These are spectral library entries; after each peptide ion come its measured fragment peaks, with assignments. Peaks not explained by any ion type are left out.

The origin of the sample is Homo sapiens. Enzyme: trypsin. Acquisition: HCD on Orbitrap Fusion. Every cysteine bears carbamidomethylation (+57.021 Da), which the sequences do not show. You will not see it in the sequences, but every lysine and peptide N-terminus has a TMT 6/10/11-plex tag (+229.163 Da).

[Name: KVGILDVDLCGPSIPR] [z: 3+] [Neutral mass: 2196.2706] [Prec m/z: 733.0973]
     peak      Mass    Height Annotation
        1   175.118     74.11        y1
        2   230.169    100.00   tag ion
        3   272.171     15.67        y2
        4   372.260     19.68      b3++
        5   428.804     16.05      b4++
        6   542.860     64.06      b6++
        7   626.356     17.12        y6
        8   649.905     42.74      b8++
        9   786.386     15.67        y7
       10   899.471     25.91        y8
       11  1014.497     19.59        y9
       12  1113.564     15.20       y10
       13  1228.597     14.21       y11
END
Estimated confidence: 99%

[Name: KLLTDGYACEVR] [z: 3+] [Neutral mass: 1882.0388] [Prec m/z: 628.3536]
     peak      Mass    Height Annotation
        1   133.043     21.30 C(cam) immonium
        2   136.076     30.28 Y immonium
        3   158.092     19.77    y1-NH3
        4   175.118     72.70        y1
        5   230.170    100.00   tag ion
        6   257.159     12.56    y2-NH3
        7   274.187     71.83        y2
        8   294.218     44.58      b1++
        9   350.759     41.72      b2++
       10   407.301     36.04      b3++
       11   515.337     68.53      b5++
       12   543.850     48.25      b6++
       13   625.380     50.64      b7++
       14   634.290     13.57        y5
       15   660.897     49.95      b8++
       16   740.909     13.43      b9++
       17   805.426     13.66     b10++
       18   854.380     80.05        y7
       19   969.401     19.27        y8
       20  1070.455     34.47        y9
       21  1183.521     15.50       y10
       22  1296.611     19.79       y11
END
Estimated confidence: 99%

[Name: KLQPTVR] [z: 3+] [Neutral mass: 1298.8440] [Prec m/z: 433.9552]
     peak      Mass    Height Annotation
        1   158.092     18.26    y1-NH3
        2   175.119     94.95        y1
        3   230.170    100.00   tag ion
        4   294.218     21.07      b1++
        5   350.760     23.86      b2++
        6   414.788     76.14      b3++
        7   455.258     10.69    y4-NH3
        8   472.288     37.24        y4
        9   504.830     14.60  b5-H2O++
       10   513.837     27.69      b5++
       11   600.351     10.24        y5
       12   713.429     15.57        y6
END
Estimated confidence: 99%

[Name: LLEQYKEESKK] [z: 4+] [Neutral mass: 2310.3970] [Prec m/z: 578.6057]
     peak      Mass    Height Annotation
        1   230.170    100.00   tag ion
        2   315.259     11.25        a1
        3   343.254     24.95        b1
        4   376.276     12.70        y1
        5   410.786     15.62      y3++
        6   456.336     12.56        b2
        7   574.354      6.39 precursor-NH3++++
        8   576.352      6.79     y8+++
        9   585.382     12.05        b3
       10   657.054     17.54    y10+++
       11   713.429     21.91        b4
       12   746.422      8.46      b8++
       13   928.546      6.62      y9++
END
Estimated confidence: 99%

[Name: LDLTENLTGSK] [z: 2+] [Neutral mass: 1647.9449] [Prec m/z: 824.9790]
     peak      Mass    Height Annotation
        1   230.170    100.00   tag ion
        2   315.258     23.96        a1
        3   343.254     34.98        b1
        4   376.276     36.61        y1
        5   458.280     46.88        b2
        6   463.307      8.94        y2
        7   520.328     22.81        y3
        8   571.361     12.67        b3
        9   621.371     18.26        y4
       10   672.410     14.02        b4
       11   734.462      8.60        y5
       12   801.459     10.54        b5
       13   816.465      7.50 precursor-NH3++
       14   848.504     14.10        y6
       15   915.497     19.58        b6
       16   977.541      7.02        y7
       17  1078.595     11.42        y8
       18  1129.623      7.12        b8
       19  1191.677     10.71        y9
END
Estimated confidence: 99%